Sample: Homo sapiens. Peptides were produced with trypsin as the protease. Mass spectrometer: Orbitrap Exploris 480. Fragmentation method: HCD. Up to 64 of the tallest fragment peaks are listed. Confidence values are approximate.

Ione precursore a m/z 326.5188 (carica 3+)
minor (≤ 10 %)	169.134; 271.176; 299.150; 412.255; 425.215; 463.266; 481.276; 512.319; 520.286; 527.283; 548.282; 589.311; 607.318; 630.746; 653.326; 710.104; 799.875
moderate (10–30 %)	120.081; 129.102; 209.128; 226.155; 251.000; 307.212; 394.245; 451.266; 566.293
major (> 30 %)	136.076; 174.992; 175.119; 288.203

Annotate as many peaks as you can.
175.119 = y1 +R, 288.203 = y2 +L, 451.266 = y3 +Y, 566.293 = y4 +D, 412.255 = b4, 527.283 = b5 +D, 548.282 = y4-H2O, 394.245 = b4-H2O, 271.176 = a3, 136.076 = Y immonium

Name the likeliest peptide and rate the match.
LANIDYLR
Confidence: confident
Competing matches: none

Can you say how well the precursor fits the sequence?
The calculated m/z equals 326.5187; accordingly, the error equals +0.4 ppm.

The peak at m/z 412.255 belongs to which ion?
m/z 412.255: b4, the first 4 residues (LANI), charge 1+.

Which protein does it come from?
Microtubule-associated serine/threonine-protein kinase 4 (MAST4, O15021), residues 1683 to 1690.